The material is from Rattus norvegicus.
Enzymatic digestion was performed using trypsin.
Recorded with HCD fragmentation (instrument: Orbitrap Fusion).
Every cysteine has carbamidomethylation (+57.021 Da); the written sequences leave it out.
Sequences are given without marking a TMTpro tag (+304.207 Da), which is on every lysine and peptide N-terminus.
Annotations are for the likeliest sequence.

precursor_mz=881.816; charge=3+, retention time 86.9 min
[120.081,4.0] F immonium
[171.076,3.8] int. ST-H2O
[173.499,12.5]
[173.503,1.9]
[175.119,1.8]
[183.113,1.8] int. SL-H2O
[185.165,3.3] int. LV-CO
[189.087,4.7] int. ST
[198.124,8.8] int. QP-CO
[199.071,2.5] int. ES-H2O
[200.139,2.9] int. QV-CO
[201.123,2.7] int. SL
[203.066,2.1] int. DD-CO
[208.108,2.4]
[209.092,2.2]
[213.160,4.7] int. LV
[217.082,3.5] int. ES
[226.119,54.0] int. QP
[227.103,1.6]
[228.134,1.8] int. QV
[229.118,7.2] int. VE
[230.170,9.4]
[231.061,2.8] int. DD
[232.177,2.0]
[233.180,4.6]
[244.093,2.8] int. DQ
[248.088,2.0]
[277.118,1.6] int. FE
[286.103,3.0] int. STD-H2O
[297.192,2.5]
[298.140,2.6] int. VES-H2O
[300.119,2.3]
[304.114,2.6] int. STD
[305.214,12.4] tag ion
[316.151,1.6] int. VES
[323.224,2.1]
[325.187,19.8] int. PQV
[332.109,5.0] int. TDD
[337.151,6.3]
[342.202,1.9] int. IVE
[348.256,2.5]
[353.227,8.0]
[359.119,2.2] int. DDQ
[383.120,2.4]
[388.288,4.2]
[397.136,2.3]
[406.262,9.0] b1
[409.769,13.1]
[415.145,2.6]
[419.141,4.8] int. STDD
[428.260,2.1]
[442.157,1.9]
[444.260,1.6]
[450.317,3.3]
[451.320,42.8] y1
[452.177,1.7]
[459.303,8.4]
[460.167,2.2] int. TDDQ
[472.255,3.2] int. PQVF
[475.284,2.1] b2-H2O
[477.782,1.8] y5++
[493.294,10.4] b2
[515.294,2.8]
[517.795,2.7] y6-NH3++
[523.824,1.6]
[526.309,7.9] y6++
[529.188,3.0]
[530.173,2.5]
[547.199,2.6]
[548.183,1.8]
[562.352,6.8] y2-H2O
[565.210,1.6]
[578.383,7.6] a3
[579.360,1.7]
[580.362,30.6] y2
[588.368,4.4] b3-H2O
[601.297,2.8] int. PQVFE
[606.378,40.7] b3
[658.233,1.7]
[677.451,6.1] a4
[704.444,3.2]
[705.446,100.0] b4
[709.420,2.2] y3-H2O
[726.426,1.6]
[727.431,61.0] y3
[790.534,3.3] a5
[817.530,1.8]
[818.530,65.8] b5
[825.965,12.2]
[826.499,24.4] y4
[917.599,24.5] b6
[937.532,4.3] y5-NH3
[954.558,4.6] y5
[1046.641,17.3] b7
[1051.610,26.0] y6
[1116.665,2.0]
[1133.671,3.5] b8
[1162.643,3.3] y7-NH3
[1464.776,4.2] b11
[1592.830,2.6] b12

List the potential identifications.
TSLVIVESTDDQPQVFEK
How sure: 99%

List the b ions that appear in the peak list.
b1, b2, b3, b4, b5, b6, b7, b8, b11 and b12.

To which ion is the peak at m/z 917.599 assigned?
The annotation at m/z 917.599 is b6, which stands for the first 6 residues (TSLVIV), charge 1+.

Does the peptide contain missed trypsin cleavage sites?
None were missed.